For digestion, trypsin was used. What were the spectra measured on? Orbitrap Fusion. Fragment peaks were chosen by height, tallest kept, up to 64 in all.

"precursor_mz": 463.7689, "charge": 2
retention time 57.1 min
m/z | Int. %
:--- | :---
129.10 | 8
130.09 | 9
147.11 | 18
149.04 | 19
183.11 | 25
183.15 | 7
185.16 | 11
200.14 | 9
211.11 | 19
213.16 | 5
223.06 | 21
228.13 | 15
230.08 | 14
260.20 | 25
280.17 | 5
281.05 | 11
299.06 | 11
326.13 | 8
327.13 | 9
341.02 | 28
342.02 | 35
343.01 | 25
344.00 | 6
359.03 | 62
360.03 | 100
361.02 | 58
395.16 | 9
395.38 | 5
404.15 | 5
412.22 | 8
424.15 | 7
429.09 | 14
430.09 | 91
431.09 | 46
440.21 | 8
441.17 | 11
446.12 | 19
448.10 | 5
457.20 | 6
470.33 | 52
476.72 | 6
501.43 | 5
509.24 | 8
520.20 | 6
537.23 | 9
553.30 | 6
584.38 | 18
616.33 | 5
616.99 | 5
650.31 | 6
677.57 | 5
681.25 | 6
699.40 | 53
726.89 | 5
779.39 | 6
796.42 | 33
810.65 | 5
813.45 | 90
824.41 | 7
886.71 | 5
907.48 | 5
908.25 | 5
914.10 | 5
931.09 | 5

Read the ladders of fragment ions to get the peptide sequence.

With m/z 463.7689 and charge 2+, the precursor has a neutral mass of 925.523 Da.

Starting from water plus a proton (19.018), the y series reads from the C-terminus:
y1 147.11: +128.09 = K
y2 260.20: +113.09 = L/I
y4 470.33: +210.13 = a gap, perhaps L/I + P
y5 584.38: +114.05 = N
y6 699.40: +115.02 = D
y7 813.45: +114.05 = N
From the final y ion to the full peptide (MH+): 113.08 = L/I

b series read N-terminus first; origin at a proton (1.007):
b2 228.13: +227.12 = a gap, perhaps A + R, or L/I + N, or Q + V
b4 457.20: +229.07 = a gap, perhaps D + N

Result: LNDN(210.13 Da)LK, incomplete where a mass is shown. L stands for leucine or isoleucine, which have the same mass.

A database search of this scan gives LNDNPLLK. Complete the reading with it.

210.13 Da is PL, whose residues add up to 210.137.
Total: 925.523 Da calculated, 925.523 Da from the precursor.

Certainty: 99%
Fragment assignments:
y1-H2O	129.10
y1-NH3	130.09
y1	147.11
a2	200.14
b2-NH3	211.11
b2	228.13
y2	260.20
b3-NH3	326.13
internal DNP	327.13
internal DNPL	440.21
internal NDNP	441.17
b4	457.20
y4	470.33
b5-NH3	537.23
y5	584.38
b6-NH3	650.31
y6	699.40
y7-NH3	796.42
y7	813.45